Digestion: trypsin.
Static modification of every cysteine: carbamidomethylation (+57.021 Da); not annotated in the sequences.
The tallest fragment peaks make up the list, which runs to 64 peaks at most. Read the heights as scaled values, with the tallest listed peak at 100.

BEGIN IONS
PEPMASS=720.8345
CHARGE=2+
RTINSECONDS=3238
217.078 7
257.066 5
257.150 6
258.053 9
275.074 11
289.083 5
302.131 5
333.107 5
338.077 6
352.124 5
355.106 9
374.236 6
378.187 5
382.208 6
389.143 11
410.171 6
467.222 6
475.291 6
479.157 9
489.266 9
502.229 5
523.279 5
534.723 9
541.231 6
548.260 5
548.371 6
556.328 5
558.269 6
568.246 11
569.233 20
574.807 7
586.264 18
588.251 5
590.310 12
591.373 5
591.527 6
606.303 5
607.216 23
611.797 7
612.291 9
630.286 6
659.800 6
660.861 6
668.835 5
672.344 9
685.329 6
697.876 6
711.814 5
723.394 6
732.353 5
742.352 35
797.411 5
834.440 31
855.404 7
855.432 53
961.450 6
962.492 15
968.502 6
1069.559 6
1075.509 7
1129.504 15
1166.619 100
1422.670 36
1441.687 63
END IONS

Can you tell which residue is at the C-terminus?
Arginine, R.

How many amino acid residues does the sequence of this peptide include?
12 amino acid residues.

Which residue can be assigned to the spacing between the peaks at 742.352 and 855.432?
A residue mass of 113.084, that of leucine or isoleucine (L/I), matches the observed gap of 113.080.

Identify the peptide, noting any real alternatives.
CNPTLLGYEFAR
ID confidence: 90%

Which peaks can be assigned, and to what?
685.329	y5
742.352	y6
855.432	y7
1069.559	y9
1166.619	y10
586.264	b5
574.807	y10-H2O++
257.066	b2-H2O
258.053	b2-NH3
355.106	b3-NH3
568.246	b5-H2O
569.233	b5-NH3
558.269	a5